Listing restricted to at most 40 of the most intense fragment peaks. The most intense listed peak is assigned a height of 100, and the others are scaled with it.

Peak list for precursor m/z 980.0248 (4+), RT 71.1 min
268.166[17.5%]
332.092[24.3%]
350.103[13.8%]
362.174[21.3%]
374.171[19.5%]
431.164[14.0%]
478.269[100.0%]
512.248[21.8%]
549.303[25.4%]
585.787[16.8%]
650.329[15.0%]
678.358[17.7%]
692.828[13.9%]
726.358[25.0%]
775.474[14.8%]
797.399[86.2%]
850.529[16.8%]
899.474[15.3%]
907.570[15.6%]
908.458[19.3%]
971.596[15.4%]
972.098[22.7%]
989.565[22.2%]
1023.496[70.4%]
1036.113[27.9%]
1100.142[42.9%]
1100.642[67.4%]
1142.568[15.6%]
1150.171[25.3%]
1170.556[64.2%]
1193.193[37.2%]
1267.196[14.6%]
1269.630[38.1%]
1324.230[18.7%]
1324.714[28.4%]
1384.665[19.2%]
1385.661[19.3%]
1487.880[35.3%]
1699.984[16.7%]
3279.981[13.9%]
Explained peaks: 478.269 is y4; 549.303 is y5 +A; 775.474 is y7 +LL; 989.565 is y9 +VD; 1487.880 is y14; 850.529 is y16++ +LV; 971.596 is y18++ +EI; 1100.142 is y20++ +EQ; 1193.193 is y22++ +SV; 1324.230 is y24++ +DM(ox); 726.358 is b7; 797.399 is b8 +A; 1023.496 is b10 +PE; 512.248 is b10++; 1170.556 is b11 +F; 585.787 is b11++; 1269.630 is b12 +V; 1384.665 is b13 +D; 692.828 is b13++; 1142.568 is a11; 332.092 is int DM(ox)S-H2O; 350.103 is int DM(ox)S; 362.174 is int FVD; 374.171 is int PEF; 972.098 is y18++ M+1; 1100.642 is y20++ M+1; 1385.661 is b13 M+1
Proposed peptides:
  FAAIHADAPEFVDM(ox)SVEQEILVTGIKVVDLLAPYAK isolated at M+1, low
  FAAIHADAPEFVDM(ox)SVEQ(deam)EILVTGIKVVDLLAPYAK, very low
Either deamidation, or the instrument picked a heavier isotope.
From protein: ATP synthase subunit beta (A0A1P9FG40); Precursor neutral mass: 3916.070 Da (M+1 peak)

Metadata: The sample: material: dried whole insect powder. The protease here was trypsin. Tandem mass spectra were obtained on Q Exactive HF.